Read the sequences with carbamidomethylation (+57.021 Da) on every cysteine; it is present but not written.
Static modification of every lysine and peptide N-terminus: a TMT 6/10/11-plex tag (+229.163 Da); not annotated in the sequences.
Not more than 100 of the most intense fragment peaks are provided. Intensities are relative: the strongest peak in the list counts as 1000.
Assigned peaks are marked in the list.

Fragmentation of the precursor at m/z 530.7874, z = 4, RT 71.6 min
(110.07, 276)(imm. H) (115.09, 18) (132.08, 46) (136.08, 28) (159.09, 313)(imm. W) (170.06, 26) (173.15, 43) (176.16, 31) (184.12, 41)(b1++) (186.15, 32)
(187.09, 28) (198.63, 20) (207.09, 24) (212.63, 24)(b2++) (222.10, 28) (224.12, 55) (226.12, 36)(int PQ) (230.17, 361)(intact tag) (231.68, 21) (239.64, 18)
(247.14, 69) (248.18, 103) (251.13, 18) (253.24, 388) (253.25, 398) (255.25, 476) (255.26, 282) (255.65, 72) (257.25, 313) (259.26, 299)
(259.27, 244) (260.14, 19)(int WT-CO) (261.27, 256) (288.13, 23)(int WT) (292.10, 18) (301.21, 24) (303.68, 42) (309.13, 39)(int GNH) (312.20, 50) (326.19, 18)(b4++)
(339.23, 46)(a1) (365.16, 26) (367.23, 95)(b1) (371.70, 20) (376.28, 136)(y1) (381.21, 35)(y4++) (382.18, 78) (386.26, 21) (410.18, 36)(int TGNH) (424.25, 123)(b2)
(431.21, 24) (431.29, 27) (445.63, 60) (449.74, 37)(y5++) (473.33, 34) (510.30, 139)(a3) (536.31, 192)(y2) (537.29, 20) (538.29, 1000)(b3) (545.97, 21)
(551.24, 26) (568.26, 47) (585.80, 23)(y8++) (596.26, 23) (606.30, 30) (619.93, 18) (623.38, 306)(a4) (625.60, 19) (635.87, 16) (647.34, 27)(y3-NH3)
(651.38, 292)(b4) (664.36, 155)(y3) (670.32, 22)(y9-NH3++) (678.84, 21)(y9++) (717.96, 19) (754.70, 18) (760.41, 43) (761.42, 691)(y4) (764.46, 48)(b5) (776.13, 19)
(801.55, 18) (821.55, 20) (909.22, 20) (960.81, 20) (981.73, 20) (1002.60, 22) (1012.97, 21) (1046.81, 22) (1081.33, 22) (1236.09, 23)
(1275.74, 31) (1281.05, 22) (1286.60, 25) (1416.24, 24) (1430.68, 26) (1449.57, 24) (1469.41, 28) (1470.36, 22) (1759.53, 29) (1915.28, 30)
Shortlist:
1. HGNLIWTGNHPQCK	firm
Formula: C88[13C]8H148N26[15N]2O24S | Theoretical neutral mass: 2119.1151 Da | Error: +2.5 ppm | Share of listed intensity explained: 50% | Backbone bonds with an ion: 11 of 13 | Species: Mytilus galloprovincialis | Precursor neutral mass: 2119.120 Da

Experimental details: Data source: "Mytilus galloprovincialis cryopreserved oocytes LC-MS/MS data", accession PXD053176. The origin of the sample is Mytilus galloprovincialis. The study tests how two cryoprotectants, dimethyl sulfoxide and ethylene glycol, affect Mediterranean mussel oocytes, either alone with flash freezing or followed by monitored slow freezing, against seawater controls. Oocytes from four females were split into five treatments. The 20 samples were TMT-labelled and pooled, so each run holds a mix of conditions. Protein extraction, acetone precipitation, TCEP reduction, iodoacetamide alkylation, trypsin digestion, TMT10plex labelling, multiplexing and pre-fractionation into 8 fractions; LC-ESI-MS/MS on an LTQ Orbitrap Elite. Recorded for this sample: material: oocytes; multiplexed conditions: seawater control, DMSO 1.5 M, ethylene glycol 1.5 M, each cryoprotectant with flash freezing or monitored slow freezing; fraction: 7. Protease for the digest: trypsin. Acquired on LTQ Orbitrap Elite.